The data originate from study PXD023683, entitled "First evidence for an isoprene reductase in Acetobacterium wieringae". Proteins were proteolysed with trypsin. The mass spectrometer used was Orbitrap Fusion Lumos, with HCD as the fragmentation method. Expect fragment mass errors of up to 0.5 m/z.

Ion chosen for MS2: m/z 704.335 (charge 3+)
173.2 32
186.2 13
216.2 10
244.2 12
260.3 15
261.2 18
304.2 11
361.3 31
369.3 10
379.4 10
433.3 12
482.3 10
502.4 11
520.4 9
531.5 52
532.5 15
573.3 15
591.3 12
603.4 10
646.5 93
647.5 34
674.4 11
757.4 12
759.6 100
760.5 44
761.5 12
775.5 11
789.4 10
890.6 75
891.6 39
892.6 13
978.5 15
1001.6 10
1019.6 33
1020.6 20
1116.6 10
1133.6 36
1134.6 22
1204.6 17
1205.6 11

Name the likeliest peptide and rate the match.
TAMESATTNANEMIDGLTLK [0.99]

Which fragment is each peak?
{"173.2": "b2", "260.3": "y2", "304.2": "b3", "361.3": "y3", "433.3": "b4", "502.4": "b5-H2O", "520.4": "b5", "531.5": "y5", "532.5": "y5 M+1", "573.3": "b6-H2O", "591.3": "b6", "646.5": "y6", "647.5": "y6 M+1", "674.4": "b7-H2O", "759.6": "y7", "760.5": "y7 M+1", "775.5": "b8-H2O", "890.6": "y8", "891.6": "y8 M+1", "978.5": "b10", "1001.6": "y9-H2O", "1019.6": "y9", "1020.6": "y9 M+1", "1116.6": "y10-NH3", "1133.6": "y10", "1134.6": "y10 M+1", "1204.6": "y11", "1205.6": "y11 M+1"}